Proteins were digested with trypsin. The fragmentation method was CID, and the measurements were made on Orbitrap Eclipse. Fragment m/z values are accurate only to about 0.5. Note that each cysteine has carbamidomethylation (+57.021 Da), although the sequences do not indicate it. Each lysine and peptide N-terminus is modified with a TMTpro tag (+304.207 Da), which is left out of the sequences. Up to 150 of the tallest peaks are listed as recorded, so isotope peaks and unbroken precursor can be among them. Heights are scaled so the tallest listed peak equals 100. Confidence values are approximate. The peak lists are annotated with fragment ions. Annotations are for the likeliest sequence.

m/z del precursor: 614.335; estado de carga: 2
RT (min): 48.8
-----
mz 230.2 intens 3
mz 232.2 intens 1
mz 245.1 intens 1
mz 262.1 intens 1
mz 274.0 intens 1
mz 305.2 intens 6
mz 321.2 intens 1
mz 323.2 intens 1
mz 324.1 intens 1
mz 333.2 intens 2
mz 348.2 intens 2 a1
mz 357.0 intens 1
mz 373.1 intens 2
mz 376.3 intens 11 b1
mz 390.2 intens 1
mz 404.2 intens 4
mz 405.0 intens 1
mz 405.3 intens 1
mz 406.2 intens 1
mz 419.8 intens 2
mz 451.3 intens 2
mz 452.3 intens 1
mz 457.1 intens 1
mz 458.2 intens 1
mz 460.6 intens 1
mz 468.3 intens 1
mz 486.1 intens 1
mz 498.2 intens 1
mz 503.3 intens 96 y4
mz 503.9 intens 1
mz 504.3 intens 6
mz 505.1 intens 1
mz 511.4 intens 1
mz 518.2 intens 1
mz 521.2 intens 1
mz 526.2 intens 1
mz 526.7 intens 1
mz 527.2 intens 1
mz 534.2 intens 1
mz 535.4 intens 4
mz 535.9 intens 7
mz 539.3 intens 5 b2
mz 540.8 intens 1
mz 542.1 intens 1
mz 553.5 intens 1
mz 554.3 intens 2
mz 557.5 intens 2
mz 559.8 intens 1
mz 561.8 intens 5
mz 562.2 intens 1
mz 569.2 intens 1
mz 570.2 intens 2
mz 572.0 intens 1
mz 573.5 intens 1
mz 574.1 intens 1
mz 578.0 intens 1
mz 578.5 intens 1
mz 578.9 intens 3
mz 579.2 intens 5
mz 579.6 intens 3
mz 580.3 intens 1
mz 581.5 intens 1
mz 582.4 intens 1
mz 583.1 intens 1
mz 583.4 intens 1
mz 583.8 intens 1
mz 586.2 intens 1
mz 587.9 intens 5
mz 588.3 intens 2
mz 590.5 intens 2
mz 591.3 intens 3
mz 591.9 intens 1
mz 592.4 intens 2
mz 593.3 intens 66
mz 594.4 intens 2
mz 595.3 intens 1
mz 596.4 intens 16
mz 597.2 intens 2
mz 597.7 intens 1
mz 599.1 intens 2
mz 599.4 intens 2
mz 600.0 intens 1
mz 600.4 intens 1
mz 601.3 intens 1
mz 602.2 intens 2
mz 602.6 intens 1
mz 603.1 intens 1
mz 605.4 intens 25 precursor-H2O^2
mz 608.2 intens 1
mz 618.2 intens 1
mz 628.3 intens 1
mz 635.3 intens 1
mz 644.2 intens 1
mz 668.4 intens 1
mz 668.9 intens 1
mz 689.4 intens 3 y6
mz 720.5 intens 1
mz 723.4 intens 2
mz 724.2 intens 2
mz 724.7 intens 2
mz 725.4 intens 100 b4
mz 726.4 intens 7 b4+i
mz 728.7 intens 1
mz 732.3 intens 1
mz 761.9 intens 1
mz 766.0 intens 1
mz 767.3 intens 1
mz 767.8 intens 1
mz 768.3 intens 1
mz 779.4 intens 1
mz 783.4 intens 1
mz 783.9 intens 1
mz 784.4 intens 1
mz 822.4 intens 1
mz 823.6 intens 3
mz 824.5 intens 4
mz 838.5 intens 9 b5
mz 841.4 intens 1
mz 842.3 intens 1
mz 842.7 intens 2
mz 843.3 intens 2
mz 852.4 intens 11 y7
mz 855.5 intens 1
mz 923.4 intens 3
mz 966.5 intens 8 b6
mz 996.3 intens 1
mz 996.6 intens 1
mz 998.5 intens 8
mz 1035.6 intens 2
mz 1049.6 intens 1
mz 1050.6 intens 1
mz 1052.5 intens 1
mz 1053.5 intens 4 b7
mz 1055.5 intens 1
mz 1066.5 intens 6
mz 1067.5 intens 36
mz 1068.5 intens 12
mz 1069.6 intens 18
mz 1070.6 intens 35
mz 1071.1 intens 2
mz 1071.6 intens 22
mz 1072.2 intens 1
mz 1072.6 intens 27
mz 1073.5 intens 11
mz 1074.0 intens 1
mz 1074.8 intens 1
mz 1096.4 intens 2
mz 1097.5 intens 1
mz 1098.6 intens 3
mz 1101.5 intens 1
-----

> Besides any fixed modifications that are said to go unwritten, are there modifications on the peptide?
No.

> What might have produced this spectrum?
AYADLQSR - near certain, 98%

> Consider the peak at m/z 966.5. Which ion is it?
Assignment for m/z 966.5: b6, i.e. the first 6 residues (AYADLQ), charge 1+.